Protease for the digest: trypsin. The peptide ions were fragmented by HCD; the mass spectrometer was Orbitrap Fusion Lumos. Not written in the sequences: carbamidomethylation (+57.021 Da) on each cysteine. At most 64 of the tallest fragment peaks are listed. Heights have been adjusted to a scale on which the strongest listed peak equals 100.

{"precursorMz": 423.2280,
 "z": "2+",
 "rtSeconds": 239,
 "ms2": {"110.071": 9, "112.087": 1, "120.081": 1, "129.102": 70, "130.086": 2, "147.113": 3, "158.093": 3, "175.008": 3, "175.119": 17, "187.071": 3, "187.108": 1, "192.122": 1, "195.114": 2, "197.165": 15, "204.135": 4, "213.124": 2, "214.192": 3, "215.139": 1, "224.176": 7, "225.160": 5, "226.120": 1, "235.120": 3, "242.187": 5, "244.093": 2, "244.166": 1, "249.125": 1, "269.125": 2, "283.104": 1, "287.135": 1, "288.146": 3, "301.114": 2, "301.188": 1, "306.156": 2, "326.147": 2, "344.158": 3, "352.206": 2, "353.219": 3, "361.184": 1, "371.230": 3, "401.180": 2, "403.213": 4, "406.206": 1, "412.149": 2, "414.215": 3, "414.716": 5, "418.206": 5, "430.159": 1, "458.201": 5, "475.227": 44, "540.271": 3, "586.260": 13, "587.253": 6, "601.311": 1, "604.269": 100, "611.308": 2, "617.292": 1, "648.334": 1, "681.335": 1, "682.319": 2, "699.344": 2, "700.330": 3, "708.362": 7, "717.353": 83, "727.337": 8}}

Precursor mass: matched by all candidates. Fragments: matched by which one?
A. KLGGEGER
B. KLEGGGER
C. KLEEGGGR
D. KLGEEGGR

It is B, KLEGGGER. Matched ions (b and y): 5 for A, 8 for B, 6 for C and 5 for D.

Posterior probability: 99%
Fragment annotation: Imm-R-NH3 at 112.09, y1-NH3+ at 158.09, y1+ at 175.12, internal EG at 187.07, a2+ at 214.19, b2-H2O+ at 224.18, b2-NH3+ at 225.16, b2+ at 242.19, internal EGG at 244.09, y2-NH3+ at 287.14, internal EGGG at 301.11, y3-NH3+ at 344.16, b3-H2O+ at 353.22, y3+ at 361.18, b3+ at 371.23, y4-NH3+ at 401.18, parent-NH3++ at 414.72, y4+ at 418.21, y5-NH3+ at 458.20, y5+ at 475.23, y6-H2O+ at 586.26, y6+ at 604.27, y7-H2O+ at 699.34, y7-NH3+ at 700.33, y7+ at 717.35